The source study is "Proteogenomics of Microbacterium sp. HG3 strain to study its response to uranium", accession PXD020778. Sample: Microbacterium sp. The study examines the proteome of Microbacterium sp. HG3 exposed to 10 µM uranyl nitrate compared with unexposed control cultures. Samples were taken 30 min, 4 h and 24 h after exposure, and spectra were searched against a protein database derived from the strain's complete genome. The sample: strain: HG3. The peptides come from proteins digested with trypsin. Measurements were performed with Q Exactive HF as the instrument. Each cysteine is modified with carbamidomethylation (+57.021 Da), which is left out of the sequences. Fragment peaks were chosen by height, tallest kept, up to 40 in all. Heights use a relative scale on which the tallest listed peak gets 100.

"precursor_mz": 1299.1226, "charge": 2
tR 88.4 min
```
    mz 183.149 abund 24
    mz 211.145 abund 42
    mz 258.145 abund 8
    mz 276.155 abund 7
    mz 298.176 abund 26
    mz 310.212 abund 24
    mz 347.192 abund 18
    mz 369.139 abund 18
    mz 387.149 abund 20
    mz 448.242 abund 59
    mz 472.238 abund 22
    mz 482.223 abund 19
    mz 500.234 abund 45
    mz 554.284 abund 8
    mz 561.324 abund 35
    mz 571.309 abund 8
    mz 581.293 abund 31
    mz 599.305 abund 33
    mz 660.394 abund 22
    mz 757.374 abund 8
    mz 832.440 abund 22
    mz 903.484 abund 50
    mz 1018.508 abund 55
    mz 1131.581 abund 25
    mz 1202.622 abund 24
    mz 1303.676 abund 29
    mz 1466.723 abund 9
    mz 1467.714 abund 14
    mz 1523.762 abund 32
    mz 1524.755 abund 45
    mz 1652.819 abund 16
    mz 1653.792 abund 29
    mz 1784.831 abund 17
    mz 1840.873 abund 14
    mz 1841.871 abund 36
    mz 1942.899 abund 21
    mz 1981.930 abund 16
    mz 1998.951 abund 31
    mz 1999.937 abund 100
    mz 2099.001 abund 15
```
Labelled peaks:
183.15 → internal-PL-CO
211.15 → internal-PL
258.15 → y2-H2O
276.16 → y2
298.18 → internal-SPL
310.21 → internal-PLV
347.19 → y3
369.14 → b4-H2O
387.15 → b4
448.24 → y4
472.24 → a5
482.22 → b5-H2O
500.23 → b5
561.32 → y5
571.31 → a6
581.29 → b6-H2O
599.31 → b6
660.39 → y6
757.37 → b8
832.44 → y8
903.48 → y9
1018.51 → y10
1131.58 → y11
1202.62 → y12
1303.68 → y13
1466.72 → y14
1467.71 → y14 M+1
1523.76 → y15
1524.76 → y15 M+1
1652.82 → y16
1840.87 → y18
1981.93 → y20-NH3
1998.95 → y20
Proposed sequence: SDSPLVGTGMEGYTAIDAGDVITAEK 50%; SDSPLVGTGMEGYTAIDAGDVLTAEK 50%
Measured neutral mass: 2596.231 Da